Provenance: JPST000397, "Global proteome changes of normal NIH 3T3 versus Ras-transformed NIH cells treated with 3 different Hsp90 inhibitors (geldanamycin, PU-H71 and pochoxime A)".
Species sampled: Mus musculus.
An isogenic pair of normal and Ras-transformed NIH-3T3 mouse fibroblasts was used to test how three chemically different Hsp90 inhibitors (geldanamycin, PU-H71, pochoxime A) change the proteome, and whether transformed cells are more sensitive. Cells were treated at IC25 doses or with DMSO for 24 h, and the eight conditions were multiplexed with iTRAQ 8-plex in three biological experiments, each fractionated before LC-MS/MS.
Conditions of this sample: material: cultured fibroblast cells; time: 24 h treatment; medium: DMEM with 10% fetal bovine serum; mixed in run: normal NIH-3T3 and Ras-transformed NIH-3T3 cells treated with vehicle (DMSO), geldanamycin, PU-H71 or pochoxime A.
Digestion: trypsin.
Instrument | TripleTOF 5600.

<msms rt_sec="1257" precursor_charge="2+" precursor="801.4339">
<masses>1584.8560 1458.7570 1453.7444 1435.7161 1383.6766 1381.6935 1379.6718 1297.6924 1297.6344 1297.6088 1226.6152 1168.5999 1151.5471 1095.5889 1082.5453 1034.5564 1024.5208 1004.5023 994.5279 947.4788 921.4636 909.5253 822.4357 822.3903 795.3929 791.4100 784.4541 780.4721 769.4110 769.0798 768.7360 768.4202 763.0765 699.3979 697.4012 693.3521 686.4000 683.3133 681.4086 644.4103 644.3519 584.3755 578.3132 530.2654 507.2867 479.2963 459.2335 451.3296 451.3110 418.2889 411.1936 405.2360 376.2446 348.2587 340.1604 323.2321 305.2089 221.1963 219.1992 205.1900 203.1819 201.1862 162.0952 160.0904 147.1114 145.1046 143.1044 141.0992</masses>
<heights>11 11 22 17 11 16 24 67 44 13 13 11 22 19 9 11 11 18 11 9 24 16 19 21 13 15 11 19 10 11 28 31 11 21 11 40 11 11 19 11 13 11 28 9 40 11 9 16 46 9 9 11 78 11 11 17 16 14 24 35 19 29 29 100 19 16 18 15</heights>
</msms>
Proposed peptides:
  [iTRAQ8plex]-AMADEVTEK[iTRAQ8plex] [99%]
Precursor mass error: -3.7 ppm | Share of listed intensity explained: 33% | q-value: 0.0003 | From protein: Caveolin-1 (Cav1, P49817) | Position in protein: 31-39 | Precursor neutral mass: 1600.853 Da | Stretches of unproven order: T7-E8
Annotated peaks: 451.3110 y1+, 681.4086 y3+, 780.4721 y4+, 909.5253 y5+, 1024.5208 y6+, 1095.5889 y7+, 1226.6152 y8+, 376.2446 b1+, 507.2867 b2+, 578.3132 b3+, 693.3521 b4+, 822.3903 b5+, 921.4636 b6+, 1151.5471 b8+, 1004.5023 b7-H2O+, 348.2587 a1+, 479.2963 a2+, 305.2089 tag ion